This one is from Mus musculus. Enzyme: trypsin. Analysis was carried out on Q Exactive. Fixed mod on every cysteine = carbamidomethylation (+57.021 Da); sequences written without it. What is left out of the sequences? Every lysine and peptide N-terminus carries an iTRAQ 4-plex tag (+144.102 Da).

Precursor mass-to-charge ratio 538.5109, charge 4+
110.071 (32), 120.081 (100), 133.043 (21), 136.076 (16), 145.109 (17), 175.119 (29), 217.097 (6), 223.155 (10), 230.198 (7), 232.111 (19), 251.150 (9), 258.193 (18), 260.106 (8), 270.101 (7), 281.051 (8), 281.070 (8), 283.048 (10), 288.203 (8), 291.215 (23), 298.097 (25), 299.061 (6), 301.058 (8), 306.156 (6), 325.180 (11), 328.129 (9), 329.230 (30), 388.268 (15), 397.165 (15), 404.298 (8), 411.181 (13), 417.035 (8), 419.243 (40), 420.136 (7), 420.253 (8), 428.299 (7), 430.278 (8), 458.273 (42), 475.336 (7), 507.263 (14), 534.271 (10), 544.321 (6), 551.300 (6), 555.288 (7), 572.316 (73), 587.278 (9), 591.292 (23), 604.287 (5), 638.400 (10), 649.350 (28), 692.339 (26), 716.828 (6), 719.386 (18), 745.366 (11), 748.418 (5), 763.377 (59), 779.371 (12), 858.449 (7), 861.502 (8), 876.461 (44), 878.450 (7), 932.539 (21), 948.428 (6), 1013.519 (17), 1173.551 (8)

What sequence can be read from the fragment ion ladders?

At charge 4+, a precursor m/z of 538.5109 gives a neutral mass of 2150.014 Da.

From a start of water plus a proton (19.018), the y ions read from the C-terminal end:
y1 175.119: +156.101 = R
y2 288.203: +113.084 = L/I
y3 419.243: +131.040 = M
y4 534.271: +115.028 = D
y5 591.292: +57.021 = G
y6 692.339: +101.047 = T
y7 763.377: +71.038 = A
y8 876.461: +113.084 = L/I
y9 1013.519: +137.058 = H
y10 1173.551: +160.032 = C(+57.02)
MH+ - last y ion: 977.47 = an unassigned stretch

Series: b; read from: N-terminus; start: a proton (1.007):
b1 258.193: +257.186 = L/I with the terminal +144.10
b2 329.230: +71.037 = A
b3 458.273: +129.043 = E
b4 572.316: +114.043 = N
b5 719.386: +147.070 = F

The complement of y 1173.551 lies 259.09 from b 719.386: a gap that fits C(+57.02) + V, or M + Q (order open)

These steps get as far as LAENF<gap 259.09>CHLATGDMLR, leaving the gaps open. L stands for leucine or isoleucine, which have the same mass.

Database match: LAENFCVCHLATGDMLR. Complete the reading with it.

C[+57.0215]V accounts for the 259.09 gap (calc. 259.099).
Its calculated mass is 2150.019 Da, and the precursor gives 2150.014.

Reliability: confident
Fragment annotation: 110.071 [Imm-H]; 120.081 [Imm-F]; 133.043 [Imm-C(cam)]; 145.109 [cleaved tag]; 175.119 [y1]; 223.155 [internal HL-CO]; 230.198 [a1]; 232.111 [internal CV-CO]; 251.150 [internal HL]; 258.193 [b1]; 260.106 [internal CV]; 270.101 [internal CH-CO]; 288.203 [y2]; 298.097 [internal CH]; 329.230 [b2]; 397.165 [internal VCH]; 411.181 [internal CHL]; 419.243 [y3]; 420.136 [internal CVC]; 430.278 [a3]; 458.273 [b3]; 507.263 [y9++]; 534.271 [y4]; 544.321 [a4]; 555.288 [b4-NH3]; 572.316 [b4]; 587.278 [y10++]; 591.292 [y5]; 692.339 [y6]; 716.828 [y12++]; 719.386 [b5]; 745.366 [y7-H2O]; 763.377 [y7]; 858.449 [y8-H2O]; 876.461 [y8]; 1013.519 [y9]; 1173.551 [y10]